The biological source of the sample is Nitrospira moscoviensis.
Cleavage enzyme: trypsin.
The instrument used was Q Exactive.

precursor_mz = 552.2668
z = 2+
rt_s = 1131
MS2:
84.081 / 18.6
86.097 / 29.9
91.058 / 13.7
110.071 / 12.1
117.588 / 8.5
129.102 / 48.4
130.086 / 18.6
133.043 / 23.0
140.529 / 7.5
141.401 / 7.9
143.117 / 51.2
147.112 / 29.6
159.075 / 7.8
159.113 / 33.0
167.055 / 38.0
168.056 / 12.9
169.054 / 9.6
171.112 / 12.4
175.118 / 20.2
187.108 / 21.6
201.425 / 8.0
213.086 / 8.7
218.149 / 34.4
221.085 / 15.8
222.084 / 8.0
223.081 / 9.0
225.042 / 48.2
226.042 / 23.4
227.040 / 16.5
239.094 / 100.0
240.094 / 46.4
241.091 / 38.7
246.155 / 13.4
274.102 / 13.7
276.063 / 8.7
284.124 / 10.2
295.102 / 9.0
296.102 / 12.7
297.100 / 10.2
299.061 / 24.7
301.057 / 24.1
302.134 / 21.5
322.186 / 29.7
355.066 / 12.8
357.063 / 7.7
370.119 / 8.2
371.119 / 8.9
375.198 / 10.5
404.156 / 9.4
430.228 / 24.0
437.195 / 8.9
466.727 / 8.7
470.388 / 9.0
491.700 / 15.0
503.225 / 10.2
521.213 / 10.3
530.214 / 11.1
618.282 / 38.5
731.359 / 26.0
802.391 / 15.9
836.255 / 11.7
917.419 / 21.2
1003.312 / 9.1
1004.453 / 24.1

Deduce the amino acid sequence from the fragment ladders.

Since the precursor at m/z 552.2668 has charge 2+, its neutral mass is 1102.519 Da.

Reading the y ions from the C-terminus, with water plus a proton (19.018) as the start:
y1 175.118: +156.100 = R
y2 246.155: +71.037 = A
y3 375.198: +129.043 = E
y5 618.282: +243.084 = tentatively D + Q, or E + N, or G + W, order unknown
y6 731.359: +113.077 = L/I
y7 802.391: +71.032 = A
y8 917.419: +115.028 = D
y9 1004.453: +87.034 = S
From the last y ion up to MH+: 99.07 = V

Beginning at a proton (1.007), read the b ions from the N-terminus:
b2 187.108: +186.101 = tentatively S + V, order unknown
b3 302.134: +115.026 = D

The steps fix VSDAL<gap 243.084>EAR, where a mass stands for residues that they leave open. Each L may be isoleucine.

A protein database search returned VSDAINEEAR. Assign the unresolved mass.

- NE: calculated 243.086, observed 243.084
The peptide's calculated mass is 1102.525 Da.

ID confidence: 99%
Fragment assignments: 86.097 imm. L/I, 159.113 a2+, 175.118 y1+, 187.108 b2+, 246.155 y2+, 274.102 internal SDA, 284.124 b3-H2O+, 302.134 b3+, 375.198 y3+, 618.282 y5+, 731.359 y6+, 802.391 y7+, 917.419 y8+, 1004.453 y9+